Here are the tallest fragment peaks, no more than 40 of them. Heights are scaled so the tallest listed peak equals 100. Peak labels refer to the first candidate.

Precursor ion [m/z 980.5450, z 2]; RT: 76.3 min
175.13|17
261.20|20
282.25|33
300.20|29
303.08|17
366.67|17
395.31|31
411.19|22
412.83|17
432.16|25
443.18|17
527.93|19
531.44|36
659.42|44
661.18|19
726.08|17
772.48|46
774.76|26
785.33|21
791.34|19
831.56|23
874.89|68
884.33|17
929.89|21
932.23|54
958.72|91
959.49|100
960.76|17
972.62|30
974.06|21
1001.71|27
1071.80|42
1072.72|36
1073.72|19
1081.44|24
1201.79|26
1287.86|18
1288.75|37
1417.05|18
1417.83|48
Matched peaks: y1 +R = 175.13; y2 +K = 303.08; y3 +E = 432.16; y4 +V = 531.44; y5 +Q = 659.42; y6 +L = 772.48; y8 +SV = 958.72; y9 +I = 1071.80; y11 +SE = 1287.86; y12 +E = 1417.05; y13²⁺ +M = 774.76; y15²⁺ +SL = 874.89; b3 +VLS = 300.20; b3-H2O = 282.25; b4-H2O = 395.31; y9 isotope = 1072.72
Call: VLSLMESEISVLQVEKR (confidence 0.99)
Chemical formula: C85H150N22O28S
Share of listed intensity explained: 47%
Backbone bonds with an ion: 13 of 16
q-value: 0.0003
Protein match: Lon protease (lon, A0AAX3WQH4)
Location: 203-219
Measured neutral mass: 1959.075 Da

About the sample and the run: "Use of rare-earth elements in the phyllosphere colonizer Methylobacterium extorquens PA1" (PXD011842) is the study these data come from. Taxon: Methylorubrum extorquens PA1. The sample: strain: PA1; material: bacterial cells. Digestion: trypsin. Fragmentation: HCD; instrument: Orbitrap Fusion. Low-resolution MS/MS; allow 0.5 m/z on fragment masses.